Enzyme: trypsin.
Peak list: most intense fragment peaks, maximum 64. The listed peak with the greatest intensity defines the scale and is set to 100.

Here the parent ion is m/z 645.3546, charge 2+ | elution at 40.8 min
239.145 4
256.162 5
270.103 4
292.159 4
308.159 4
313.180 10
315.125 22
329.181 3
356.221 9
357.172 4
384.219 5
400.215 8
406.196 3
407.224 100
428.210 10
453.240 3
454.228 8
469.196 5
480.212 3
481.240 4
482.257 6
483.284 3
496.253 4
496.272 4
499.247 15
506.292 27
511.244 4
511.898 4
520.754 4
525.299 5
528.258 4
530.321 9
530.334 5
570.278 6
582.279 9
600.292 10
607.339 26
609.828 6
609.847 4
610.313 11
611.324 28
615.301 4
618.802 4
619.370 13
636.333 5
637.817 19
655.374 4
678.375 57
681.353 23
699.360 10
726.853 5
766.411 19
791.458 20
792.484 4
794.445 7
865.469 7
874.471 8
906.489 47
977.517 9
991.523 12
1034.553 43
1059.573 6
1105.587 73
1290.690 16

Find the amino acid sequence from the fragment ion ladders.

The precursor is at m/z 645.3546, its charge is 2+, and its neutral mass is 1288.695 Da.

We read the y series from the C-terminus, starting from water plus a proton (19.018):
y(n) 407.224: +388.206 = residues not identified by this step
y(n) 506.292: +99.068 = V
y(n) 607.339: +101.047 = T
y(n) 678.375: +71.036 = A
y(n) 791.458: +113.083 = L/I
y(n) 906.489: +115.031 = D
y(n) 977.517: +71.028 = A
y(n) 1034.553: +57.036 = G
y(n) 1105.587: +71.034 = A
Last y -> MH+ (whole peptide): 184.11 = possibly A + L/I (order not shown)

In the b series, reading runs from the N-terminus and begins at a proton (1.007):
b(n) 256.162: +255.155 = possibly R + V (order not shown)
b(n) 313.180: +57.018 = G
b(n) 384.219: +71.039 = A
b(n) 499.247: +115.028 = D

Putting the steps together: [184.11 Da]AGADLATV[388.206 Da]. This is not a full sequence. Any L could be I.

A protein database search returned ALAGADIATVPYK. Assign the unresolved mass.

184.11 Da is AL, whose residues add up to 184.121.
388.206 Da is PYK, whose residues add up to 388.211.
Its calculated mass is 1288.703 Da, and the precursor gives 1288.695.

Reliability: 99%
Annotation: y3 +PYK at 407.224, y4 +V at 506.292, y5 +T at 607.339, y6 +A at 678.375, y7 +I at 791.458, y8 +D at 906.489, y9 +A at 977.517, y10 +G at 1034.553, y11 +A at 1105.587, y12++ +L at 609.828, b3 +ALA at 256.162, b4 +G at 313.180, b5 +A at 384.219, b6 +D at 499.247, b6-H2O at 481.240, b9-H2O at 766.411, b10-H2O at 865.469, int(AGAD) at 315.125, int(GADI) at 357.172